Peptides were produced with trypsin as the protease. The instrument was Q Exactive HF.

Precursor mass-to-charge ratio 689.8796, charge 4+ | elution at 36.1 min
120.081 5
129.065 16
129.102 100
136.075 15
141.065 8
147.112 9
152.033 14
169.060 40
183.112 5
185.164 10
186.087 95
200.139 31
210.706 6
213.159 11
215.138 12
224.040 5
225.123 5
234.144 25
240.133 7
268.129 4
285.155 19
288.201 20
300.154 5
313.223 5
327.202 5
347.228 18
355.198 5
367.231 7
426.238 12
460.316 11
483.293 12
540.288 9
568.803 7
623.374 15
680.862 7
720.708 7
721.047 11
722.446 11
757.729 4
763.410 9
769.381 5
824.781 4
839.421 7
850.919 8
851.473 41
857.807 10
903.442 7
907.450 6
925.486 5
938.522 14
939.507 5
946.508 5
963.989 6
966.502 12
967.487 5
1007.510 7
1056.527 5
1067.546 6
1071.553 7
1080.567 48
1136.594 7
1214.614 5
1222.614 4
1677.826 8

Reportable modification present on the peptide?
No modifications to list.

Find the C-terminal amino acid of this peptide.
Lysine, written K.

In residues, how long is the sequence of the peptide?
The peptide is 25 residues long.

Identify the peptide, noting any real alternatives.
GQVLAKPGSIKPHTQFESEVYILSK
Conf.: 99%

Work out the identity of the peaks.
imm. F (120.081), y1-H2O+ (129.102), imm. Y (136.075), y1+ (147.112), b2-NH3+ (169.060), internal VL-CO (185.164), b2+ (186.087), internal AK (200.139), internal VL (213.159), y2+ (234.144), b3-NH3+ (268.129), b3+ (285.155), internal LAK (313.223), y3+ (347.228), internal PGSI (355.198), y4+ (460.316), internal PGSIK (483.293), y5+ (623.374), y19+++ (720.708), y19+++ isotope (721.047), y6+ (722.446), y20+++ (763.410), y22+++ (824.781), y14++ (839.421), y7+ (851.473), y23+++ (857.807), y8+ (938.522), y9+ (1067.546), y19-H2O++ (1071.553), y19++ (1080.567), y10+ (1214.614), y14+ (1677.826)

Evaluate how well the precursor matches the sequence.
The m/z calculates to 689.8800, so the error is -0.6 ppm.

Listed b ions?
b2 and b3.

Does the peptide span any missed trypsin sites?
There are none.